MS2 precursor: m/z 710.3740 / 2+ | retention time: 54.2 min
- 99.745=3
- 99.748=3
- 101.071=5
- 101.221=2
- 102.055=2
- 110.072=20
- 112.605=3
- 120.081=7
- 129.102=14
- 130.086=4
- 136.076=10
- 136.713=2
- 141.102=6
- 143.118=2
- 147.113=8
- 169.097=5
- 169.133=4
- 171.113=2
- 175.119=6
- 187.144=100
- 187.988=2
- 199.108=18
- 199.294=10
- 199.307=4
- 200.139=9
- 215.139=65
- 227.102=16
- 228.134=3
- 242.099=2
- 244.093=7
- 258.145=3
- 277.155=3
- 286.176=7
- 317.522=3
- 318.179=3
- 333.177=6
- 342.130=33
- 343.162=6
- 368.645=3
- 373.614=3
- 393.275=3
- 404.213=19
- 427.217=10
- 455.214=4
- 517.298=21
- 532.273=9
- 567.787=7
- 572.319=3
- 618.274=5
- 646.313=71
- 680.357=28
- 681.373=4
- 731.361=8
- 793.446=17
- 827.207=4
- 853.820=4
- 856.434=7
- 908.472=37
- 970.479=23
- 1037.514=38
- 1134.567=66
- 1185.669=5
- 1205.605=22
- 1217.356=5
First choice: TLAPEDIYLAGEK (0.99)
Molecular formula: C64H102N14O22 | Error: +2.9 ppm | Intensity explained: 68% | Bonds covered: 10 of 12 | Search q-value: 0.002 | Precursor neutral mass: 1418.733 Da | Stretches of unproven order: T1-L2, G11-E12
Marked peaks: [(102.055, "imm. E"), (129.102, "y1-18"), (130.086, "y1-17"), (136.076, "imm. Y"), (141.102, "int(AP-28)"), (147.113, "y1"), (169.097, "int(AP)"), (187.144, "a2"), (199.108, "int(PE-28)"), (215.139, "b2"), (227.102, "int(PE)"), (258.145, "y2-18"), (277.155, "int(IY)"), (286.176, "b3"), (333.177, "y3"), (342.130, "int(PED)"), (404.213, "y4"), (455.214, "int(PEDI)"), (517.298, "y5"), (567.787, "y10^2"), (618.274, "int(PEDIY)"), (680.357, "y6"), (731.361, "int(PEDIYL)"), (793.446, "y7"), (908.472, "y8"), (1037.514, "y9"), (1134.567, "y10"), (1205.605, "y11")]

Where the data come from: organism=Schistosoma mansoni. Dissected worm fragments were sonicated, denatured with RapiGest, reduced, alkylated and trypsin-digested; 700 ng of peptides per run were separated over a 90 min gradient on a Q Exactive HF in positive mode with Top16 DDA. Conditions of this sample: material: esophageal fragment of adult worm; time: adult, 45 days after mouse infection. The digesting enzyme was trypsin. Instrument | Q Exactive HF.